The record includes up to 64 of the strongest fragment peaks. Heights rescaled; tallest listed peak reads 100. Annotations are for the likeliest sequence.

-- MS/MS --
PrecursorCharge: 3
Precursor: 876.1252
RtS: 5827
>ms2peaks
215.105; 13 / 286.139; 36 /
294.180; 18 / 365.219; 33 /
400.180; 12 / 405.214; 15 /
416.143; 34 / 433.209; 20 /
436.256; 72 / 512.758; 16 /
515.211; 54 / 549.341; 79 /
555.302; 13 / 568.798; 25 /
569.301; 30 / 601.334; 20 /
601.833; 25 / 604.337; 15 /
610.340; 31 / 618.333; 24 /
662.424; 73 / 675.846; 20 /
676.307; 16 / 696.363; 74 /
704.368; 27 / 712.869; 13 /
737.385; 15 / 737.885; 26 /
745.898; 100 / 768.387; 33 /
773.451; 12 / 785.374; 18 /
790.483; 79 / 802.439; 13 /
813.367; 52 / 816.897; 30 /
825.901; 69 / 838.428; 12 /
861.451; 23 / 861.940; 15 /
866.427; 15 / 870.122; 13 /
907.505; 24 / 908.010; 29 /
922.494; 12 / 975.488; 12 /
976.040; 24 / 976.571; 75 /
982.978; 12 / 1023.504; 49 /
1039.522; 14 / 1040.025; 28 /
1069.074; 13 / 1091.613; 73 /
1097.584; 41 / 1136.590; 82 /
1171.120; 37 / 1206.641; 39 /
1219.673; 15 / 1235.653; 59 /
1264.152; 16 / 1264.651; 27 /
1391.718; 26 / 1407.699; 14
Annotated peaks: y2 +FK = 294.180, y3 +A = 365.219, y4 +A = 436.256, y5 +L = 549.341, y6 +L = 662.424, y7 +Q = 790.483, y10 +DVS = 1091.613, y11 +Q = 1219.673, y11²⁺ = 610.340, y13 +N[+0.9840]G = 1391.718, y13²⁺ = 696.363, y14²⁺ +V = 745.898, y15²⁺ +I = 802.439, y17²⁺ +PI = 907.505, y18²⁺ +H = 976.040, y19²⁺ +W = 1069.074, y20²⁺ +G = 1097.584, y21²⁺ +F = 1171.120, y22²⁺ +A = 1206.641, y23²⁺ +D = 1264.152, b2 +VD = 215.105, b3 +A = 286.139, b4 +F = 433.209, b6 +GW = 676.307, b7 +H = 813.367, b9 +PI = 1023.504, b10 +I = 1136.590, b10²⁺ = 568.798, b11 +V = 1235.653, b11²⁺ = 618.333, b12²⁺ +N[+0.9840] = 675.846, b13 +G = 1407.699, b14²⁺ +Q = 768.387, b15²⁺ +D = 825.901, b18²⁺ +VSQ = 982.978, b19²⁺ +L = 1039.522, y7-NH3 = 773.451, y11-H2O²⁺ = 601.334, y14-NH3²⁺ = 737.385, b15-H2O²⁺ = 816.897, b16-H2O²⁺ = 866.427, a4 = 405.214, a7 = 785.374, p-H2O³⁺ = 870.122, internal-VN[+0.9840]GQ = 400.180, internal-N[+0.9840]GQD = 416.143, b10²⁺ isotope = 569.301, y11-H2O²⁺ isotope = 601.833, y14-NH3²⁺ isotope = 737.885, y17²⁺ isotope = 908.010, b19²⁺ isotope = 1040.025, y23²⁺ isotope = 1264.651
Top candidate: VDAFGWHPIIVN[+0.9840]GQDVSQLLAAFK (prob. 0.95)
PTMs: deamidation on N12 | Molecular formula: C123H184N30O34 | Calculated mass: 2625.3591 Da | Precursor error: -2.0 ppm | Intensity explained: 86% | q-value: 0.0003 | Observed mass: 2625.354 Da

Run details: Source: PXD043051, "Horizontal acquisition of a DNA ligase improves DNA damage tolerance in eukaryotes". Sample source (organism): Adineta vaga. Recorded for this sample: material: whole animal soluble protein extract. The proteins were cleaved with trypsin. Spectrometer: timsTOF Pro.